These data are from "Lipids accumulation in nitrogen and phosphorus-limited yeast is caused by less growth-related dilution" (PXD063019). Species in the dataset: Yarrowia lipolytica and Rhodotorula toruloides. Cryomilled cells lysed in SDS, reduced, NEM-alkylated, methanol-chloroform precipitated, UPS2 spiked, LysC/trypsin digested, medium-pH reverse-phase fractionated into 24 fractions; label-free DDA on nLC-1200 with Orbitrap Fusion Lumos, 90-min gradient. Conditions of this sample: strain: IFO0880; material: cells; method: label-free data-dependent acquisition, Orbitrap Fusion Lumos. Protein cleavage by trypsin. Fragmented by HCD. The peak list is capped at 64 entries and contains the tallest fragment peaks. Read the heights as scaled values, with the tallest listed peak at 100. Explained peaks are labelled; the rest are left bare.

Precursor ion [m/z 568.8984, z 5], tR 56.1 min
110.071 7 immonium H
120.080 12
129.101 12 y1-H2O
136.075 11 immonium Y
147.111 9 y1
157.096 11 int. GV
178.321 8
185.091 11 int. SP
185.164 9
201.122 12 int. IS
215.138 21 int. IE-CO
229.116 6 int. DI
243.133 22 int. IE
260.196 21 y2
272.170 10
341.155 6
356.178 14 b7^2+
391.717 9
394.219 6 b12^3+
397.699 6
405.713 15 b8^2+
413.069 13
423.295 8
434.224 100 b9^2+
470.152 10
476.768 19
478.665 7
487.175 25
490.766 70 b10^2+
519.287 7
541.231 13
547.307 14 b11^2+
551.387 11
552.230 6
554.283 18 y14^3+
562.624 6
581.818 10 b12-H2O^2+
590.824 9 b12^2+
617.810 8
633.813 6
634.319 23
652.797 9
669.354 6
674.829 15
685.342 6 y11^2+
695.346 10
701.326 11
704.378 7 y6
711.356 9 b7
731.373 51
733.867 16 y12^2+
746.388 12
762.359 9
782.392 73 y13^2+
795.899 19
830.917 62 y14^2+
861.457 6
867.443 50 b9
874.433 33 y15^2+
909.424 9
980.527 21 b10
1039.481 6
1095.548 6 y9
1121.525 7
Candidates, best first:
1. TRHSTAGVGLISPPPHHDIYSIEDLK [very high]
Mods: none
Formula: C126H198N36O39
Calculated monoisotopic mass: 2839.4617 Da
Matched intensity: 63%
Bond coverage: 13 of 25
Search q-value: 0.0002
Precursor neutral mass: 2839.456 Da
Stretches of unproven order: T1-G7, D18-Y20, S21-D24